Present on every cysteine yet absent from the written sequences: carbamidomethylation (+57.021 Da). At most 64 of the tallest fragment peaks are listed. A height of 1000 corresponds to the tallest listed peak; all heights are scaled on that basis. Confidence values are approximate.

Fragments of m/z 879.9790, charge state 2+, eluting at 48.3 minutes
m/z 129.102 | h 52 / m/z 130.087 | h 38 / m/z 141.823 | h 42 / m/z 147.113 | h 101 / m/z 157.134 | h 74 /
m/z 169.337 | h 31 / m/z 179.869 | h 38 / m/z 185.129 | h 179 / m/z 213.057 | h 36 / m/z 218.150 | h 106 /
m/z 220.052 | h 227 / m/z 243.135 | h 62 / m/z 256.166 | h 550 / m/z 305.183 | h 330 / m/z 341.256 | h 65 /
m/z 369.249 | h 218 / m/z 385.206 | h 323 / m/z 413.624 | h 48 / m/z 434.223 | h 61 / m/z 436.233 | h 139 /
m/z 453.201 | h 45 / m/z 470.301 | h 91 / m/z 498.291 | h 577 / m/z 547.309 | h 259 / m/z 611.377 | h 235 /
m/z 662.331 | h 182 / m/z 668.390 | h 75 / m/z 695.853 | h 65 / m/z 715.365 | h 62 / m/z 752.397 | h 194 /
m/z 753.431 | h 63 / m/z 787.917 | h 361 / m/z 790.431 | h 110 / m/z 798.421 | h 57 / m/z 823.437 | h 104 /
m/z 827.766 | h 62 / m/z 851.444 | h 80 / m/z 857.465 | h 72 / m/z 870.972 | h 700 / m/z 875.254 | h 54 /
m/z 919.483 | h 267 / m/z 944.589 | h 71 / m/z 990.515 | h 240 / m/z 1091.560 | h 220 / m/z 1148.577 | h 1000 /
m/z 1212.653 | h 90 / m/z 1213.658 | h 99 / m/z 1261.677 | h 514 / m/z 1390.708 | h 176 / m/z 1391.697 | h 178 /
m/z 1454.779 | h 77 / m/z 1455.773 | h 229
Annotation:
147.113,y1 +K
218.150,y2 +A
305.183,y3 +S
434.223,y4 +E
547.309,y5 +L
662.331,y6 +D
790.431,y7 +K
919.483,y8 +E
990.515,y9 +A
1091.560,y10 +T
1148.577,y11 +G
1261.677,y12 +L
1390.708,y13 +E
695.853,y13 2+
752.397,y14 2+ +L
787.917,y15 2+ +A
823.437,y16 2+ +A
185.129,b2 +IA
256.166,b3 +A
369.249,b4 +L
498.291,b5 +E
611.377,b6 +L
668.390,b7 +G
1212.653,b12
1454.779,b14 +LE
129.102,y1-H2O
130.087,y1-NH3
798.421,b16-NH3 2+
157.134,a2
341.256,a4
470.301,a5
870.972,parent-H2O 2+
243.135,int LE
385.206,int AALE
1213.658,b12 isotope
Proposed sequence: IAALELGTAEKDLESAK (prob. 0.99)
Modifications: none | Chemical formula: C76H131N19O28 | Monoisotopic mass: 1757.9411 Da | Error: +1.3 ppm | Source protein: Rap1 GTPase-GDP dissociation stimulator 1 (RAP1GDS1, P52306) | Protein's organism: Homo sapiens | Measured neutral mass: 1757.943 Da

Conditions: The sample was prepared from Homo sapiens. Fragmentation by HCD.